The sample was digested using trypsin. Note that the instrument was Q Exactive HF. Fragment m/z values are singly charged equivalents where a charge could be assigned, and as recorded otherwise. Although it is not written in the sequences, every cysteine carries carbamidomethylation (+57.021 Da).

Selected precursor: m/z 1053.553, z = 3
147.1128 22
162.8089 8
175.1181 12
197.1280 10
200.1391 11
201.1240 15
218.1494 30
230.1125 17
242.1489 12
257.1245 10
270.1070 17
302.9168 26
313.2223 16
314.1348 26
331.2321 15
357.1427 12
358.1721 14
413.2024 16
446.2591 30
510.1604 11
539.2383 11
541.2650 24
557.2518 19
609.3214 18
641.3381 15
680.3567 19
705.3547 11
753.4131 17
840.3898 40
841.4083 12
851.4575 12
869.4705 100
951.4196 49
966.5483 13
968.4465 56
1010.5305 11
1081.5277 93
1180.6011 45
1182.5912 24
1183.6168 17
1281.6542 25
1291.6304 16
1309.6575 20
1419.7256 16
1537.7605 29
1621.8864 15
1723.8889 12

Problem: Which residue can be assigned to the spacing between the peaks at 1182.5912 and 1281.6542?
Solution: The separation is 99.0630, consistent with valine (V) at residue mass 99.0684.

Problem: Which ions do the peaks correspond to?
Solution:
mz,ion
147.1128,y1
218.1494,y2
331.2321,y3
446.2591,y4
609.3214,y5
680.3567,y6
840.3898,y7
968.4465,y8
1081.5277,y9
541.2650,y9(2+)
1180.6011,y10
1537.7605,y13
200.1391,b2
313.2223,b3
869.4705,b9
1182.5912,b12
1281.6542,b13
641.3381,b13(2+)
705.3547,b14(2+)
1621.8864,b16
201.1240,y2-NH3
951.4196,y8-NH3
1291.6304,y11-NH3
197.1280,b4-NH3(2+)
851.4575,b9-H2O
230.1125,internal-TQ
242.1489,internal-QL
257.1245,internal-QQ
270.1070,internal-PGD
314.1348,internal-PTD
358.1721,internal-TQQ
413.2024,internal-PTDV
510.1604,internal-CAYD
557.2518,internal-PGDSSL

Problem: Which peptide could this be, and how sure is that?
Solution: KALPGDSSLPTDVQLVTQQVIQCAYDIAK
P(correct): 0.99
Other possibilities: nothing close

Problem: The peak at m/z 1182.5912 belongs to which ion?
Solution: The peak at m/z 1182.5912 belongs to b12, i.e. the first 12 residues (KALPGDSSLPTD), charge 1+.

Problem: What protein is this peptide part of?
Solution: ARF GTPase-activating protein GIT2 isoform X11 (Git2, A0A9J7FYN1), residues 717 to 745 (shared; other genes: 2).

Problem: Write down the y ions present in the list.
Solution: y1, y2, y3, y4, y5, y6, y7, y8, y9, y10 and y13.